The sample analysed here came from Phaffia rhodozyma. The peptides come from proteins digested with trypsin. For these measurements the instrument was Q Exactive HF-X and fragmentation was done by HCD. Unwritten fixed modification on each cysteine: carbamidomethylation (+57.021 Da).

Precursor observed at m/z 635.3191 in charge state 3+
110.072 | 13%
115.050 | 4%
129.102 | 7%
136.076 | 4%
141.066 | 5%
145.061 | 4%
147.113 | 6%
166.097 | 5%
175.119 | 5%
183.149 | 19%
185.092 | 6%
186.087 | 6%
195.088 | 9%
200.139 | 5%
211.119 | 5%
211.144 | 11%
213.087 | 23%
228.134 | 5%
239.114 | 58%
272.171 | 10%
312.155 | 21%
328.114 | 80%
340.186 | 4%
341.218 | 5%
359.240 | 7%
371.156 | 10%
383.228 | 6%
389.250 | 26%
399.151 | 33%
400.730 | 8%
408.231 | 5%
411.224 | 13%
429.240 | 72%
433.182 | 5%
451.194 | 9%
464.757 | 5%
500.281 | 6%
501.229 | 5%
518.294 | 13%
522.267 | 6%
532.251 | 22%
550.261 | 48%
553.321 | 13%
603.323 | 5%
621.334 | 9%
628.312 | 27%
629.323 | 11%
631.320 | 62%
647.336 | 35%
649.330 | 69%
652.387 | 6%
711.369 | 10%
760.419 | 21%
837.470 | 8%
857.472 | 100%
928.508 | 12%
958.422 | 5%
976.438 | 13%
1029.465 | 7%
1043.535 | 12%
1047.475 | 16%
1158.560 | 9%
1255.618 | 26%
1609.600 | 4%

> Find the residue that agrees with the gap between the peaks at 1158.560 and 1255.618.
The gap amounts to 97.058; the matching residue is proline (P) at residue mass 97.053.

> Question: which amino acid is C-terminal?
Lysine, written K.

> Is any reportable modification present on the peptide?
Yes, it bears a diglycine remnant of ubiquitin on K15.

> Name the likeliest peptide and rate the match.
HTPDVVPDDAPIEEK(gg)K - 99%

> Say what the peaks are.
* 110.072 = immonium H
* 129.102 = y(1)-18
* 147.113 = y(1)
* 183.149 = internal PI-28
* 185.092 = internal PD-28
* 211.119 = a(2)
* 211.144 = internal PI
* 213.087 = internal PD
* 239.114 = b(2)
* 312.155 = internal PDV
* 328.114 = internal PDD
* 340.186 = internal PIE
* 389.250 = y(2)
* 399.151 = internal PDDA
* 411.224 = internal PDVV
* 429.240 = y(6)^2
* 433.182 = b(4)-18
* 451.194 = b(4)
* 464.757 = y(7)^2
* 500.281 = y(3)-18
* 501.229 = internal EEK(gg)
* 518.294 = y(3)
* 522.267 = y(8)^2
* 532.251 = b(5)-18
* 550.261 = b(5)
* 621.334 = a(6)
* 628.312 = y(10)^2
* 629.323 = y(4)-18
* 631.320 = b(6)-18
* 647.336 = y(4)
* 649.330 = b(6)
* 711.369 = internal PIEEK(gg)
* 760.419 = y(5)
* 857.472 = y(6)
* 928.508 = y(7)
* 958.422 = b(9)-18
* 976.438 = b(9)
* 1029.465 = b(10)-18
* 1043.535 = y(8)
* 1047.475 = b(10)
* 1158.560 = y(9)
* 1255.618 = y(10)

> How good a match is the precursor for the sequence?
We calculate m/z 635.3180, so the error is +1.7 ppm.

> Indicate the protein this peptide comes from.
Plasma membrane ATPase (A0A0F7SSU6), residues 6 to 21.